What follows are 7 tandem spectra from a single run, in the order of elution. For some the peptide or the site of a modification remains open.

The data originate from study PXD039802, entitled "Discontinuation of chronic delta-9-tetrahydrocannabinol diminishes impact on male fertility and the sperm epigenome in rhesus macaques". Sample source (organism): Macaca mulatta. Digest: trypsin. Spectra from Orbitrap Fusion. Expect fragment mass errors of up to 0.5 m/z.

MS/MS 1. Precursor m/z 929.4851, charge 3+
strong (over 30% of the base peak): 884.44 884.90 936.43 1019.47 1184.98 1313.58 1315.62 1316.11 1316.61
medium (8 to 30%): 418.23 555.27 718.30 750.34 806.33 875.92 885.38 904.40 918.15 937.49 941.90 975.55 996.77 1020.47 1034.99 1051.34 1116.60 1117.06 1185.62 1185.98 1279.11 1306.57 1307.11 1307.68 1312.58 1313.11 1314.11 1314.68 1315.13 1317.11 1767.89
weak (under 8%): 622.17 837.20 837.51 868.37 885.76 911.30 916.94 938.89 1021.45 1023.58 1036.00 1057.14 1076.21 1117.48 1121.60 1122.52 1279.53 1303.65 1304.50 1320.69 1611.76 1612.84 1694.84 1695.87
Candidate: (+304.21)-LHYGEN(+0.98)GVQK(+304.21)DVSQSSIC(+57.02)R, probability 0.99
Precursor error: +0.7 ppm
Taxon: Macaca mulatta
Annotated peaks: {"418.23": "b1", "555.27": "b2", "622.17": "y5", "718.30": "b3", "750.34": "y6", "806.33": "y11++", "837.20": "y7", "868.37": "b10++", "875.92": "y13-NH3++ or y13-H2O++", "884.44": "y13++", "904.40": "b5", "916.94": "b11-H2O++", "936.43": "y8", "937.49": "y8 iso1", "941.90": "y14++", "975.55": "b12++", "1019.47": "b6", "1020.47": "b6 iso1", "1034.99": "y16++", "1051.34": "y9", "1116.60": "y17++", "1184.98": "y18++", "1303.65": "b9", "1304.50": "b9 iso1", "1307.11": "b18++", "1611.76": "y11", "1612.84": "y11 iso1", "1767.89": "y13"}

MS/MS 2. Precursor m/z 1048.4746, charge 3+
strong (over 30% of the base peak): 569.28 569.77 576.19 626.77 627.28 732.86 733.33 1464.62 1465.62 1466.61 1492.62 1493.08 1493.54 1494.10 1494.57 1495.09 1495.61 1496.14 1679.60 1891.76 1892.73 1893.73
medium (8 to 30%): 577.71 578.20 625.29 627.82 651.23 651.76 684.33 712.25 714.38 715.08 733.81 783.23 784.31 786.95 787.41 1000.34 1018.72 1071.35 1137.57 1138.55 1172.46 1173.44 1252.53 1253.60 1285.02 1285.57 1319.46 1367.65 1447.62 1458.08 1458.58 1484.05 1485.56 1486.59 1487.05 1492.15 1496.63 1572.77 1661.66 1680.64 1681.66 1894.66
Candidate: (+304.21)-C(+57.02)C(+57.02)SAGC(+57.02)ATFC(+57.02)SLPN(+0.98)DK(+304.21)EGSC(+57.02)PR, probability 0.98
Precursor error: +3.9 ppm
Taxon: Macaca mulatta
Annotated peaks: {"569.28": "y7++", "576.19": "y5", "625.29": "b2", "626.77": "y8++", "684.33": "a3 or y9++", "712.25": "b3", "732.86": "y10++", "783.23": "b4", "1000.34": "b6", "1071.35": "b7", "1137.57": "y7", "1138.55": "y7 iso1", "1172.46": "b8", "1173.44": "b8 iso1", "1252.53": "y8", "1253.60": "y8 iso1", "1285.02": "b17++", "1319.46": "b9", "1367.65": "y9", "1447.62": "y10-NH3", "1464.62": "y10", "1465.62": "y10 iso1", "1485.56": "b21++", "1661.66": "b12-H2O", "1679.60": "b12", "1680.64": "b12 iso1", "1891.76": "b14", "1892.73": "b14 iso1"}

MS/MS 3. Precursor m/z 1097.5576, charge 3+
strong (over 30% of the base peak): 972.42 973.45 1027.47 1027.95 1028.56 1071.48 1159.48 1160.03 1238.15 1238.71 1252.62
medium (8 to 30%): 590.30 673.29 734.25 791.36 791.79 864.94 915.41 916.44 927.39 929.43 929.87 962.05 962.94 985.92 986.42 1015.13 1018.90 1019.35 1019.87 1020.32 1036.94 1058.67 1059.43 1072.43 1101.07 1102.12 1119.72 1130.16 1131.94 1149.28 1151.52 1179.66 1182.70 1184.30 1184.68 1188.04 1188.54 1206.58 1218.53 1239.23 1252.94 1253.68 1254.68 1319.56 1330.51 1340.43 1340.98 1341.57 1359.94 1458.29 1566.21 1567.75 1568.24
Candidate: (+304.21)-AVDTVHTPEAAANFELTFVGPQHAGSYR with an M+1 precursor, probability 0.60 / (+304.21)-AVDTVHTPEAAAN(+0.98)FELTFVGPQHAGSYR, probability 0.30
Annotated peaks for the leading candidate: {"590.30": "b3", "673.29": "y6-NH3 or b4-H2O", "791.36": "b13++", "864.94": "b14++", "915.41": "y8", "916.44": "y8 iso1", "927.39": "b6", "929.43": "b15++", "972.42": "y9", "973.45": "y9 iso1", "985.92": "b16++", "1027.47": "b17-H2O++", "1036.94": "b17++", "1071.48": "y10", "1072.43": "y10 iso1", "1101.07": "b18-H2O++", "1159.48": "b19++", "1188.04": "b20++", "1218.53": "y11", "1319.56": "y12"}

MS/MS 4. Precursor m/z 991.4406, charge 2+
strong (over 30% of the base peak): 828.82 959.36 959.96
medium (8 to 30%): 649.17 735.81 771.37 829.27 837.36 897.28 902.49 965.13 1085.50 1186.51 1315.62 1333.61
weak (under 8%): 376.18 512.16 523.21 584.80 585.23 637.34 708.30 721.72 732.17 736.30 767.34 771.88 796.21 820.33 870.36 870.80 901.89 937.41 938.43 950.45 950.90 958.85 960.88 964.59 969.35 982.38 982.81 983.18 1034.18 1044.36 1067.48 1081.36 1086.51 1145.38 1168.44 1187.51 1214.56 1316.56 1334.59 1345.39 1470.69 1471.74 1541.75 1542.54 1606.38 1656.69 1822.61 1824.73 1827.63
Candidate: (+304.21)-AFNAETFTFHADM(+15.99)C(+57.02), probability 0.99
Precursor error: -0.2 ppm
Annotated peaks: {"376.18": "b1", "512.16": "y4", "523.21": "b2", "637.34": "b3", "649.17": "y5", "708.30": "b4", "735.81": "b10++", "771.37": "b11++", "796.21": "y6", "820.33": "b5-NH3", "828.82": "b12++", "837.36": "b5", "897.28": "y7", "902.49": "b13++", "938.43": "b6", "982.38": "parent-H2O++", "1044.36": "y8", "1067.48": "b7-H2O", "1085.50": "b7", "1086.51": "b7 iso1", "1145.38": "y9", "1168.44": "b8-H2O", "1186.51": "b8", "1187.51": "b8 iso1", "1315.62": "b9-H2O", "1333.61": "b9", "1334.59": "b9 iso1", "1345.39": "y11", "1470.69": "b10", "1471.74": "b10 iso1", "1541.75": "b11", "1656.69": "b12"}

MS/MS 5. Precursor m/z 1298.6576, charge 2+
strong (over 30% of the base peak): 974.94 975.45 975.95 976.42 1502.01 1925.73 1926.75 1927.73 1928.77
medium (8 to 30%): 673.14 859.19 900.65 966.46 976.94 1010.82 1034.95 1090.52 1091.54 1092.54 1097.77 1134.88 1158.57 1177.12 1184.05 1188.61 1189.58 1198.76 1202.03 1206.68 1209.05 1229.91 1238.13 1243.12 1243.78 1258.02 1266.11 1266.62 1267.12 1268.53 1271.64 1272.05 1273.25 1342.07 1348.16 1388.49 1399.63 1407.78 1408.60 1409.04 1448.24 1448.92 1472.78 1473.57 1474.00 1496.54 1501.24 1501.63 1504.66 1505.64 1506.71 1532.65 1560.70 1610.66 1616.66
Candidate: none found

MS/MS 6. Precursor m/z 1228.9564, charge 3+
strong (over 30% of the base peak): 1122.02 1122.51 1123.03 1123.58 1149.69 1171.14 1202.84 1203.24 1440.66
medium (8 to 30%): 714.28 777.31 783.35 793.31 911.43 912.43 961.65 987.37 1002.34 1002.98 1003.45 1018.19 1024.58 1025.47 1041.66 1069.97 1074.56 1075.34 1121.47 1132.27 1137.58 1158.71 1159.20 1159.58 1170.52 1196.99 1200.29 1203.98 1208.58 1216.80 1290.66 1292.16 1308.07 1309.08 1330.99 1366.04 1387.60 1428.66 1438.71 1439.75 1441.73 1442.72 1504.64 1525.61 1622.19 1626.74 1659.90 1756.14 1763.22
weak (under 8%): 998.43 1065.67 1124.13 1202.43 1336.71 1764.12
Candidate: (+304.21)-ETGANLAIC(+57.02)QWGFDDEAN(+0.98)HLLLQNNLPAVR, probability 0.50 / (+304.21)-ETGANLAIC(+57.02)Q(+0.98)WGFDDEANHLLLQNNLPAVR, probability 0.15 / (+304.21)-ETGANLAIC(+57.02)QWGFDDEANHLLLQNNLPAVR with an M+1 precursor, probability 0.05
Annotated peaks for the leading candidate: {"777.31": "b5", "783.35": "y7", "911.43": "y8", "961.65": "b7", "1024.58": "y9", "1074.56": "b8", "1137.58": "y10", "1149.69": "b18++", "1330.99": "b21++", "1387.60": "b22++ or y12", "1622.19": "b26++", "1626.74": "y29++", "1756.14": "b29++"}

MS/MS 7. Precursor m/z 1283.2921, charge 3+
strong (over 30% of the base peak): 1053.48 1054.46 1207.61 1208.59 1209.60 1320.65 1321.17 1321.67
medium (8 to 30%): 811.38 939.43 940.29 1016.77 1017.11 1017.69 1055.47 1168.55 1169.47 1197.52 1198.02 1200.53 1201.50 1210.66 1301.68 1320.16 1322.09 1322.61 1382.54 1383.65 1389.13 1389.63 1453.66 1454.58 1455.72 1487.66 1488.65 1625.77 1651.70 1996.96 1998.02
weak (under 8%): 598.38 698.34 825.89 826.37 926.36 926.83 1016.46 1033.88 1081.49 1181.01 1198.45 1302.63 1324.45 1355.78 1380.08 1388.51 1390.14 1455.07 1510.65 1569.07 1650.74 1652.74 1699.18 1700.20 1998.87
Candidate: (+304.21)-DFMIQGGDITAGDGTGGVSIYGETFPDEN(+0.98)FK(+304.21), probability 0.35 / (+304.21)-DFMIQ(+0.98)GGDITAGDGTGGVSIYGETFPDENFK(+304.21), probability 0.25 / (+304.21)-DFMIQGGDITAGDGTGGVSIYGETFPDENFK(+304.21) with an M+1 precursor, probability 0.05
Annotated peaks for the leading candidate: {"598.38": "y2", "698.34": "b3", "811.38": "b4", "826.37": "y11++", "926.36": "y13++", "939.43": "b5", "940.29": "b5 iso1", "1053.48": "b7", "1054.46": "y6", "1055.47": "y6 iso1", "1168.55": "b8", "1169.47": "y19++", "1181.01": "b21++", "1198.02": "y20++", "1200.53": "b22-H2O++ or b22-NH3++", "1201.50": "y7", "1382.54": "b10", "1388.51": "b25-H2O++", "1453.66": "b11", "1455.07": "y26++", "1488.65": "y10", "1510.65": "b12", "1625.77": "b13 or b29++", "1651.70": "y11", "1652.74": "y11 iso1", "1699.18": "b30++", "1996.96": "b18", "1998.02": "b18 iso1"}